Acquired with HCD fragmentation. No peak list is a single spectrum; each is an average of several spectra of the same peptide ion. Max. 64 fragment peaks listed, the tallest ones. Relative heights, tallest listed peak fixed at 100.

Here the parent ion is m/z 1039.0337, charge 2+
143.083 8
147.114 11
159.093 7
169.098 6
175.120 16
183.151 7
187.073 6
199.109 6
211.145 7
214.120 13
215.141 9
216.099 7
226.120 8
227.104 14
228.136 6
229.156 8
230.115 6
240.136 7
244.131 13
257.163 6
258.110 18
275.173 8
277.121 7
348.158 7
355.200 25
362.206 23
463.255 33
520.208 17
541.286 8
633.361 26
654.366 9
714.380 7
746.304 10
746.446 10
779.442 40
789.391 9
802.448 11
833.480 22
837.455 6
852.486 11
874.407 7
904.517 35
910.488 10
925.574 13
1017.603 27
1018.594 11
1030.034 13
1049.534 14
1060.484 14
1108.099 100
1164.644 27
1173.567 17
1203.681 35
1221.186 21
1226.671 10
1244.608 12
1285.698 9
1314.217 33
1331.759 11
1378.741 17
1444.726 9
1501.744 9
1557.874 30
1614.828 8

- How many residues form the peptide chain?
  Its length is 19 residues.

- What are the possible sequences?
  AGEFDPEKWIASLGITSQK
Confidence: almost certain

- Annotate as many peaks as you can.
  147.11 [y1] | 159.09 [immonium W] | 187.07 [GE internal] | 199.11 [PE-CO internal] | 215.14 [IT internal] | 216.10 [SQ internal] | 227.10 [PE internal] | 230.12 [a3] | 257.16 [y2-H2O] | 258.11 [b3] | 275.17 [y2] | 277.12 [EF internal] | 355.20 [PEK internal] | 362.21 [y3] | 463.26 [y4] | 520.21 [b5] | 541.29 [PEKW internal] | 633.36 [y6] | 654.37 [PEKWI internal] | 746.30 [b7] | 746.45 [y7] | 779.44 [y14²⁺] | 833.48 [y8] | 874.41 [b8] | 904.52 [y9] | 910.49 [y16²⁺] | 1017.60 [y10] | 1018.59 [y10 13C] | 1030.03 [parent-H2O²⁺] | 1060.48 [b9] | 1173.57 [b10] | 1203.68 [y11] | 1244.61 [b11] | 1444.73 [b13] | 1501.74 [b14] | 1557.87 [y14] | 1614.83 [b15]

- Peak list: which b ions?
  b3, b5, b7, b8, b9, b10, b11, b13, b14 and b15.

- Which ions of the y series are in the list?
  y1, y2, y3, y4, y6, y7, y8, y9, y10, y11, y14 and y16.